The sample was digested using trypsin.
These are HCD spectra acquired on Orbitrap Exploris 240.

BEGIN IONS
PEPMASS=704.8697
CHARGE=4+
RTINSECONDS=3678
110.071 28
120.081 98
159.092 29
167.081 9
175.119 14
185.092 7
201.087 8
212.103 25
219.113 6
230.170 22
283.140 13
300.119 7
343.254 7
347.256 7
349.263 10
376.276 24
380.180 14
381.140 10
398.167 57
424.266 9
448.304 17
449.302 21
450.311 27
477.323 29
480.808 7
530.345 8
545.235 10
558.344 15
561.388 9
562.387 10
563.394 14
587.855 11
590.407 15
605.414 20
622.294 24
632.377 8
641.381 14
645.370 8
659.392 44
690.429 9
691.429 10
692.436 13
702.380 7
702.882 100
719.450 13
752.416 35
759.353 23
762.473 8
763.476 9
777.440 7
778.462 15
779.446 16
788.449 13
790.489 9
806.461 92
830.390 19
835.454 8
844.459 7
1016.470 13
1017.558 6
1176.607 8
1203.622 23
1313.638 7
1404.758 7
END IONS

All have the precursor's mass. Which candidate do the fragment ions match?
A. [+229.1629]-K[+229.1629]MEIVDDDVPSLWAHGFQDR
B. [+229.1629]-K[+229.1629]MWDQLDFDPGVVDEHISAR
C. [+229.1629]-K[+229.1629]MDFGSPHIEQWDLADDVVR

A.

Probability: 0.99
Fragment annotation: 175.119 (y1), 283.140 (y4 2+), 622.294 (y5), 759.353 (y6), 380.180 (y6 2+), 830.390 (y7), 1016.470 (y8), 1313.638 (y11), 424.266 (b3 2+), 480.808 (b4 2+), 530.345 (b5 2+), 587.855 (b6 2+), 645.370 (b7 2+), 1404.758 (b8), 702.882 (b8 2+), 752.416 (b9 2+), 844.459 (b11 2+), 835.454 (b11-H2O 2+), 167.081 (internal PS-H2O), 185.092 (internal PS), 110.071 (Imm-H), 120.081 (Imm-F), 159.092 (Imm-W), 230.170 (intact tag)